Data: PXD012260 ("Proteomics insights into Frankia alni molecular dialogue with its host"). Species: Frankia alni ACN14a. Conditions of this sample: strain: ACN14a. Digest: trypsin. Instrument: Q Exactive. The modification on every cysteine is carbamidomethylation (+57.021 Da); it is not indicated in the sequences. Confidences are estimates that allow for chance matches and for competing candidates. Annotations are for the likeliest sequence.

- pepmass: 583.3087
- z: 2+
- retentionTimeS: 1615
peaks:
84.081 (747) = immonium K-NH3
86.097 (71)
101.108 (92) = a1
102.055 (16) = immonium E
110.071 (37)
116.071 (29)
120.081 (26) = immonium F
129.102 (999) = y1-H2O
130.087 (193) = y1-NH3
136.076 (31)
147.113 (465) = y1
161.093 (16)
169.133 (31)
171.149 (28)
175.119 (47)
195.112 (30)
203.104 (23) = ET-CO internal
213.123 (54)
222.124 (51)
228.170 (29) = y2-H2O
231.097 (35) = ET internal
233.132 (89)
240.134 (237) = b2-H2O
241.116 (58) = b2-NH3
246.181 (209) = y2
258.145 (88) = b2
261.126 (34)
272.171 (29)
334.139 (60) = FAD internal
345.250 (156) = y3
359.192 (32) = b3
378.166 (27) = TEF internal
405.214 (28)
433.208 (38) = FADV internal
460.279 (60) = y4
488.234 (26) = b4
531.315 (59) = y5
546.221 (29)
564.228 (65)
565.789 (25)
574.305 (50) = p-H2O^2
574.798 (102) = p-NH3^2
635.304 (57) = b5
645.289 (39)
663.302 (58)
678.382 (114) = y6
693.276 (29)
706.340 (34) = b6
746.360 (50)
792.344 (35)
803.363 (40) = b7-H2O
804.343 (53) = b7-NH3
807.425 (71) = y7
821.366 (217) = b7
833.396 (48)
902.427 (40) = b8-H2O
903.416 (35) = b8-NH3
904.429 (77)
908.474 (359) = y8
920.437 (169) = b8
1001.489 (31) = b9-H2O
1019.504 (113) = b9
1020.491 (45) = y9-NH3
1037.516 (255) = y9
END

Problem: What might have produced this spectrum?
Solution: KETEFADVVK
Estimated confidence: 99%

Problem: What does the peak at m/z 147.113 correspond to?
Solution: The peak at m/z 147.113 is the ion y1, which here means the last residue (K), charge 1+.